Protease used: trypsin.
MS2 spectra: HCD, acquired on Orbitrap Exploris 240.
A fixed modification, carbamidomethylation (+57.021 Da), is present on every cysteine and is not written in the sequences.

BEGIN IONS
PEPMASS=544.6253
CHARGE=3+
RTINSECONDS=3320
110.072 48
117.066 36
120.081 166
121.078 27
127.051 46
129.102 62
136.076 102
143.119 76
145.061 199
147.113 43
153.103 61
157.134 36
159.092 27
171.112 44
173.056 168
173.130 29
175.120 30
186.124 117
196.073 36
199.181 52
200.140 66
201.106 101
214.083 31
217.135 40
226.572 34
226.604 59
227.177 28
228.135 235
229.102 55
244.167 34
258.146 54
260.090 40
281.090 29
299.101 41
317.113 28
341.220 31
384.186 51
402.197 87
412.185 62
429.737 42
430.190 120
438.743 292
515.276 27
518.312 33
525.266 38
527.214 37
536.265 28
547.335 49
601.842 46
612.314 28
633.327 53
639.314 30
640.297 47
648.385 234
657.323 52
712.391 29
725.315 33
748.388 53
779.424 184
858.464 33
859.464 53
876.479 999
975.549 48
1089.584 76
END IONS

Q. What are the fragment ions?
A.
immonium F 120.081
y1-H2O 129.102
GL-CO internal 143.119
a2 145.061
y1 147.113
GL internal 171.112
b2 173.056
LI-CO internal 199.181
IN-CO internal 200.140
PM-CO internal 201.106
LI internal 227.177
IN internal 228.135
PM internal 229.102
y2 244.167
SGL internal 258.146
b3 260.090
b4-H2O 299.101
b4 317.113
LIN internal 341.220
a5 402.197
b5-H2O 412.185
y7-H2O++ 429.737
b5 430.190
y7++ 438.743
b6-H2O 525.266
MTFR internal 536.265
y4 547.335
y10++ 601.842
b7-H2O 639.314
b7-NH3 640.297
y5 648.385
b7 657.323
y6 779.424
y7-H2O 858.464
y7 876.479
y8 975.549
y9 1089.584

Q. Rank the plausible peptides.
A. N(+0.98)GSGLINVPMTFRPK
Confidence: 0.99